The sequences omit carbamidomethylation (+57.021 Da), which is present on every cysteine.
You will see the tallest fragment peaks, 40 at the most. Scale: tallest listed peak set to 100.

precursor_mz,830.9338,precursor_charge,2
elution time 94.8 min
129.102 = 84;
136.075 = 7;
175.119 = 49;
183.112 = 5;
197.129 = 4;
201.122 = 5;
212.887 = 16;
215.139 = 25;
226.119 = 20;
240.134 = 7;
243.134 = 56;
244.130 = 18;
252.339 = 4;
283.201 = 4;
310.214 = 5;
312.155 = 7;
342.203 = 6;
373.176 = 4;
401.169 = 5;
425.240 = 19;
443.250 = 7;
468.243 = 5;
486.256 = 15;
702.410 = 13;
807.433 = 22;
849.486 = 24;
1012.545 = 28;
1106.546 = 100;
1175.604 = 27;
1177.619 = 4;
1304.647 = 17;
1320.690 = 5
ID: IDKEYYFSVLLDR
Confidence in the match: very strong
Mods: none; Chemical formula: C78H117N17O23; Precursor error: +1.3 ppm; Intensity explained: 34%; Backbone bonds with an ion: 6 of 12; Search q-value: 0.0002
Peak labels:
175.119  y1
702.410  y6
849.486  y7
425.240  y7++
1012.545  y8
1175.604  y9
1304.647  y10
486.256  b4
468.243  b4-H2O
201.122  a2
136.075  Imm-Y
Further peaks fit a co-eluting peptide: LEVTLPSDTPFTSVR, charge 2, m/z 831.44; its peaks: b2 243.134, b3 342.203, b4 443.250, y7 807.433, y10 1106.546

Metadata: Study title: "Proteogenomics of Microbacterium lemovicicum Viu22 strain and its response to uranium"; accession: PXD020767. The sample originates from Microbacterium sp. LEw-1055. The sample: strain: Viu22. Protease used: trypsin. Instrument | Q Exactive HF.